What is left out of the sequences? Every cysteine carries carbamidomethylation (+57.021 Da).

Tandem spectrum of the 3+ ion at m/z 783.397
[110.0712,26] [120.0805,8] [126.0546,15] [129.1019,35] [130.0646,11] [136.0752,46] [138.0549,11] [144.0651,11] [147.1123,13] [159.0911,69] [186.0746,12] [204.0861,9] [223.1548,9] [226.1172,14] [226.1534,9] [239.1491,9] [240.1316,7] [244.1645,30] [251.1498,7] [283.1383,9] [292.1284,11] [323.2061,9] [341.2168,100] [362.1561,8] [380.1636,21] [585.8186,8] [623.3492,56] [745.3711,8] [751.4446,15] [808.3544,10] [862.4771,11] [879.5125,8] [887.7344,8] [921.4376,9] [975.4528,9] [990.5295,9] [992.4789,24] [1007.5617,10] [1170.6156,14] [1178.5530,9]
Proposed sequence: SSNNKNYLAWYQQKPGQPPK
Posterior probability: 0.99
Modified residues: none; Molecular formula: C106H158N30O31; Calculated monoisotopic mass: 2347.1709 Da; Source protein: Immunoglobulin kappa variable 4-1 (IGKV4-1, P06312); Location: 52-71
Labelled peaks:
147.1123 → y1
244.1645 → y2
341.2168 → y3
623.3492 → y6
751.4446 → y7
879.5125 → y8
1007.5617 → y9
1170.6156 → y10
585.8186 → y10++
808.3544 → b7
921.4376 → b8
992.4789 → b9
1178.5530 → b10
129.1019 → y1-H2O
226.1534 → y2-H2O
323.2061 → y3-H2O
862.4771 → y8-NH3
990.5295 → y9-NH3
975.4528 → b9-NH3
226.1172 → internal QP
283.1383 → internal PGQ
292.1284 → internal YQ
136.0752 → immonium Y
159.0911 → immonium W

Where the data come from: Sample from Homo sapiens. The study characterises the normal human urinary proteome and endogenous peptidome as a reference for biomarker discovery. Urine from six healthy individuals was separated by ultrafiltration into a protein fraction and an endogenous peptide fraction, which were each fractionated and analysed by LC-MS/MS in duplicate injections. Sample details: material: urine; clinical group: healthy; extract: protein fraction (ultrafiltration retentate, digested); fraction: fraction 7-9; method: LC-MS/MS, Q Exactive. Fragmentation mode: HCD.